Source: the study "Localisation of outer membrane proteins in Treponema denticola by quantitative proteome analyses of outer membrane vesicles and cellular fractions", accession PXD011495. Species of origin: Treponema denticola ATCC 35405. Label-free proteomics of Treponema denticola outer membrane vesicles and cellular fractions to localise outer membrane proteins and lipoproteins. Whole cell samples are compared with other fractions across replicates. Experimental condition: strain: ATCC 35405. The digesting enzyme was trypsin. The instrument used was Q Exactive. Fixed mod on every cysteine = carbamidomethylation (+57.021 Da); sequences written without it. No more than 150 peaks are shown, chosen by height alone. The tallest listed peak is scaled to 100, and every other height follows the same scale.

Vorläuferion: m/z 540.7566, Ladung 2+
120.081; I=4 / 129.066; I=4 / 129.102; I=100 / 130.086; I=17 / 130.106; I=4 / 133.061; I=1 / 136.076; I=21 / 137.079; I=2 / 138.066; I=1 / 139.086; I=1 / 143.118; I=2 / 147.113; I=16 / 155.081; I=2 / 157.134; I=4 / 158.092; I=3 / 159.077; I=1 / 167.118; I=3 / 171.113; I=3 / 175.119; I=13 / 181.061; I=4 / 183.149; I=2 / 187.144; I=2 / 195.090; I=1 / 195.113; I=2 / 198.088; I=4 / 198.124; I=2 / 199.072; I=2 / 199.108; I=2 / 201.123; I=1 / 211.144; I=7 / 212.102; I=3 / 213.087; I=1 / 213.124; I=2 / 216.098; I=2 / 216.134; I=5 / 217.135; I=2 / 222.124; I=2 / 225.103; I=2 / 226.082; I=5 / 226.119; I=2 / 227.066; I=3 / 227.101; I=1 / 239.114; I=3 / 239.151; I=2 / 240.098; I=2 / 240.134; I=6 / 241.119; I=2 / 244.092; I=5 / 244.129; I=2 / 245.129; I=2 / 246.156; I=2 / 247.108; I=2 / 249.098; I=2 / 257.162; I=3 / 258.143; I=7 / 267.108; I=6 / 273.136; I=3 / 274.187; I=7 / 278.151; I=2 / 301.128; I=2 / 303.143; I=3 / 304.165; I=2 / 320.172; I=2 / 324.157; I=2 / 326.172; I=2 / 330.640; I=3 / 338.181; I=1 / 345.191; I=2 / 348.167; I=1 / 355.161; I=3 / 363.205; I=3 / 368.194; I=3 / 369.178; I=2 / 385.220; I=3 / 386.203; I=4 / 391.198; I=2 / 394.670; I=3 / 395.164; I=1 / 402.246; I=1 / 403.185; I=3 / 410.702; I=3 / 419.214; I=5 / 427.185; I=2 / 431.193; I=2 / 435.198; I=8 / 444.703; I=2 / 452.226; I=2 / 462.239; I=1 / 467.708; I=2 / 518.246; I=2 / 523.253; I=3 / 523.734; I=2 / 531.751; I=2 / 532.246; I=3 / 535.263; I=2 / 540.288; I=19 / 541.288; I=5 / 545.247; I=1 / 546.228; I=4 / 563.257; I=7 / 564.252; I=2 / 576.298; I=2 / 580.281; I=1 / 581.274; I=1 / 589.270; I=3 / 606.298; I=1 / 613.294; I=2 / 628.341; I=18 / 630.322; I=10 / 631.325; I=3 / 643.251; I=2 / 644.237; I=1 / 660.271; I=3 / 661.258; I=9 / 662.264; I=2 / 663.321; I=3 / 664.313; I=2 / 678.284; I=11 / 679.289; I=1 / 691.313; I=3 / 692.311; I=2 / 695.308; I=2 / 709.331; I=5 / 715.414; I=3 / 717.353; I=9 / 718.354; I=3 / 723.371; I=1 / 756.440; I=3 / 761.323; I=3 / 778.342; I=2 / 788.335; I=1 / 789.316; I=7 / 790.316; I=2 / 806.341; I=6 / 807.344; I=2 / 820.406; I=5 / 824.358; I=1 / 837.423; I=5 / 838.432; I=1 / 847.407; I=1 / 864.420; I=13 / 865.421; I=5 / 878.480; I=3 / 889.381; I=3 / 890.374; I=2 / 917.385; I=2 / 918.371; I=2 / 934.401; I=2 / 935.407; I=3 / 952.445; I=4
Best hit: QDYRDQQK
ID confidence: 99%
Lower-ranked matches: none in contention
Mass error: -0.9 ppm
Share of listed intensity explained: 47%
Species: Treponema denticola
Stretches of unproven order: Y3-R4
Ion assignments: 129.102 y(1)-H2O, 130.086 y(1)-NH3, 130.106 y(1)-H2O isotope, 136.076 immonium Y, 137.079 immonium Y isotope, 147.113 y(1), 216.098 a(2), 226.082 b(2)-H2O, 227.066 b(2)-NH3, 244.092 b(2), 257.162 y(2)-H2O, 258.143 y(2)-NH3, 330.640 b(5)-H2O++, 385.220 y(3)-H2O, 386.203 y(3)-NH3, 394.670 b(6)-H2O++, 395.164 b(6)-NH3++, 410.702 y(6)-NH3++, 419.214 y(6)++, 435.198 internal DYR, 467.708 b(7)++, 531.751 precursor-H2O++, 532.246 precursor-NH3++, 535.263 a(4), 545.247 b(4)-H2O, 546.228 b(4)-NH3, 563.257 b(4), 660.271 b(5)-H2O, 661.258 b(5)-NH3, 662.264 b(5)-NH3 isotope, 678.284 b(5), 679.289 b(5) isotope, 788.335 b(6)-H2O, 789.316 b(6)-NH3, 790.316 b(6)-NH3 isotope, 806.341 b(6), 807.344 b(6) isotope, 837.423 y(6), 838.432 y(6) isotope, 934.401 b(7), 952.445 y(7)